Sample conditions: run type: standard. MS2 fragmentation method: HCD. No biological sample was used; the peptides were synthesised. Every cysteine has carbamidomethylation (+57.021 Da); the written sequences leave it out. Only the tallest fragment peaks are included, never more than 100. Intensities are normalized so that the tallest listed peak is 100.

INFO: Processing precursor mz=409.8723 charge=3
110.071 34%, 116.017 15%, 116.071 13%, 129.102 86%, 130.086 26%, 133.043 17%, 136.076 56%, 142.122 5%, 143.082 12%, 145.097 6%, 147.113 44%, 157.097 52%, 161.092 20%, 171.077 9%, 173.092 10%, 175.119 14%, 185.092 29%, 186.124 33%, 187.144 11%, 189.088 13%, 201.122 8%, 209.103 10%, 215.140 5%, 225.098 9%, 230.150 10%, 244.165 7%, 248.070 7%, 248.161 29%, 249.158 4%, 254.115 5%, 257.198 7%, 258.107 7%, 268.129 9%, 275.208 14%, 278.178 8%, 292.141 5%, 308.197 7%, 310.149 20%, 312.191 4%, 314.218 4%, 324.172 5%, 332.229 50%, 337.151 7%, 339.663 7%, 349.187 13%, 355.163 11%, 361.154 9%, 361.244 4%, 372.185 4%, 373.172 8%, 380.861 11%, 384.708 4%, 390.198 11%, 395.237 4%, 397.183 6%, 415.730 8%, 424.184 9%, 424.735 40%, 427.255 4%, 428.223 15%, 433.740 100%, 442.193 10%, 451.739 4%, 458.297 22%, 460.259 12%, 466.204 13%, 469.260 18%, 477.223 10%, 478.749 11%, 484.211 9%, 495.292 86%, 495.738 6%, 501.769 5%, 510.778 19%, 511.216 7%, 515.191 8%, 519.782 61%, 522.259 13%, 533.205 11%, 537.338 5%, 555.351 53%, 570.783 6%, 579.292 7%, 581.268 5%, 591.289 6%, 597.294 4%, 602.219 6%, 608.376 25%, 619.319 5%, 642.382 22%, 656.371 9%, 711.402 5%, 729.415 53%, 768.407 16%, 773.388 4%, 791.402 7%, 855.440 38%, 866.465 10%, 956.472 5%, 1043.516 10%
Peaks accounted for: 147.113: y1; 275.208: y2; 332.229: y3; 495.292: y4; 608.376: y5; 768.407: y6; 384.708: y6++; 855.440: y7; 428.223: y7++; 478.749: y8++; 1043.516: y9; 522.259: y9++; 380.861: y10+++; 185.092: b2; 373.172: b4; 129.102: y1-H2O; 130.086: y1-NH3; 257.198: y2-H2O; 314.218: y3-H2O; 254.115: b3-H2O; 355.163: b4-H2O; 442.193: b5-H2O; 602.219: b6-H2O; 157.097: a2; 349.187: int. YGK; 361.154: int. SCL; 533.205: int. PSTSC; 133.043: imm. C(cam); 136.076: imm. Y
Match: SPSTSCLYGKK
Confidence: almost certain, 99%
Molecular formula: C52H86N14O18S
Calculated monoisotopic mass: 1226.5965 Da
Measured neutral mass: 1226.595 Da
Residues the ladder does not order: none